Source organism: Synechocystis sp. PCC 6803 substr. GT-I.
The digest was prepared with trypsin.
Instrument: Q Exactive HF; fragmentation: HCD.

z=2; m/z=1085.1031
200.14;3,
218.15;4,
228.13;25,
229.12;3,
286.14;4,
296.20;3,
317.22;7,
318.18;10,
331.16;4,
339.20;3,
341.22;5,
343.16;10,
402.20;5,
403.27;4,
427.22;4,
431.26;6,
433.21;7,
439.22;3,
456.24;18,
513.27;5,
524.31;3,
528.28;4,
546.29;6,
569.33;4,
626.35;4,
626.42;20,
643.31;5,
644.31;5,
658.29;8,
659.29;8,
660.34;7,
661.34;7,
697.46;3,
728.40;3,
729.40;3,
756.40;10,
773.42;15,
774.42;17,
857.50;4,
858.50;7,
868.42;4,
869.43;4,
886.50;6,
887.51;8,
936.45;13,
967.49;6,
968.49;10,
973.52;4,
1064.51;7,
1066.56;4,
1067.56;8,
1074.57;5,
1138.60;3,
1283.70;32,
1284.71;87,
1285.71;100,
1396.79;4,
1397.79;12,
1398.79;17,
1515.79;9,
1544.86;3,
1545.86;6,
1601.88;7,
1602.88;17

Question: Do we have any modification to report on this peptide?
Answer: Yes (carbamidomethylation on C13).

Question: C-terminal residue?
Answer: The residue is lysine (K).

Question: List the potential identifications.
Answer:
1. INLDLGFIPLTDC[Carbamidomethyl]APLVVAK, 0.99

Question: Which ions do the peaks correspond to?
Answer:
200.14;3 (a2),
218.15;4 (y2),
228.13;25 (b2),
229.12;3 (n/a),
286.14;4 (internal DLG),
296.20;3 (n/a),
317.22;7 (y3),
318.18;10 (internal LGF),
331.16;4 (n/a),
339.20;3 (n/a),
341.22;5 (b3),
343.16;10 (internal NLD),
402.20;5 (n/a),
403.27;4 (n/a),
427.22;4 (internal PLTD),
431.26;6 (internal LGFI),
433.21;7 (internal DLGF),
439.22;3 (b4-NH3),
456.24;18 (b4),
513.27;5 (n/a),
524.31;3 (n/a),
528.28;4 (y10-H2O++),
546.29;6 (n/a),
569.33;4 (b5),
626.35;4 (b6),
626.42;20 (y6),
643.31;5 (n/a),
644.31;5 (n/a),
658.29;8 (internal PLTDC[Carbamidomethyl]A),
659.29;8 (n/a),
660.34;7 (n/a),
661.34;7 (n/a),
697.46;3 (y7),
728.40;3 (n/a),
729.40;3 (n/a),
756.40;10 (b7-NH3),
773.42;15 (b7),
774.42;17 (n/a),
857.50;4 (y8),
858.50;7 (n/a),
868.42;4 (n/a),
869.43;4 (n/a),
886.50;6 (b8),
887.51;8 (n/a),
936.45;13 (n/a),
967.49;6 (n/a),
968.49;10 (n/a),
973.52;4 (n/a),
1064.51;7 (n/a),
1066.56;4 (n/a),
1067.56;8 (n/a),
1074.57;5 (n/a),
1138.60;3 (n/a),
1283.70;32 (y12),
1284.71;87 (n/a),
1285.71;100 (n/a),
1396.79;4 (y13),
1397.79;12 (n/a),
1398.79;17 (n/a),
1515.79;9 (n/a),
1544.86;3 (n/a),
1545.86;6 (n/a),
1601.88;7 (n/a),
1602.88;17 (n/a)

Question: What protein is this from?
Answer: Nitrate import ATP-binding protein NrtC (nrtC, P73450), residues 281 to 300.

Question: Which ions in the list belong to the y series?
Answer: y2, y3, y6, y7, y8, y12 and y13.